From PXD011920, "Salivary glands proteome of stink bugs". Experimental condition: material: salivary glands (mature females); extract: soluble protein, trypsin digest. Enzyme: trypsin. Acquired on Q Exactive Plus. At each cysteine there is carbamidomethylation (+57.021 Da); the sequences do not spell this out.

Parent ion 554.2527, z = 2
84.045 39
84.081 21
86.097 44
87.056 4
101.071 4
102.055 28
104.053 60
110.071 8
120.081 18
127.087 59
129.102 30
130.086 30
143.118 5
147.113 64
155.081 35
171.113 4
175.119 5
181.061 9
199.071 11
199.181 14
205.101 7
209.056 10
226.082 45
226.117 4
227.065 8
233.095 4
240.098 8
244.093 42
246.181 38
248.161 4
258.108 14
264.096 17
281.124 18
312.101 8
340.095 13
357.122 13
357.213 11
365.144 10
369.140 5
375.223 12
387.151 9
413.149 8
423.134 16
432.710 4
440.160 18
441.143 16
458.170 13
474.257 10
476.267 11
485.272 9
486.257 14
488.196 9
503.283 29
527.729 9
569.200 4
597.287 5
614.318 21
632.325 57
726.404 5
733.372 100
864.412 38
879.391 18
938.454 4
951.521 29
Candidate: ENMTEQEVK
Reliability: high
Modifications: none | Matched intensity: 64% | Bond coverage: 7 of 8 | Observed mass: 1106.491 Da | Residues whose order the peaks leave open: E1-N2
Fragment annotation: 84.045 imm(E-H2O), 84.081 imm(K-NH3), 87.056 imm(N), 101.071 imm(Q), 102.055 a1+, 104.053 imm(M), 129.102 y1-H2O+, 130.086 y1-NH3+, 147.113 y1+, 205.101 internal-MT-CO, 226.082 b2-H2O+, 227.065 b2-NH3+, 233.095 internal-MT, 240.098 internal-EQ-H2O, 244.093 b2+, 246.181 y2+, 258.108 internal-EQ, 357.122 b3-H2O+, 357.213 y3-H2O+, 369.140 internal-EQE-H2O, 375.223 y3+, 387.151 internal-EQE, 432.710 y7++, 458.170 b4-H2O+, 485.272 y4-H2O+, 486.257 y4-NH3+, 488.196 internal-TEQE, 503.283 y4+, 614.318 y5-H2O+, 632.325 y5+, 733.372 y6+, 864.412 y7+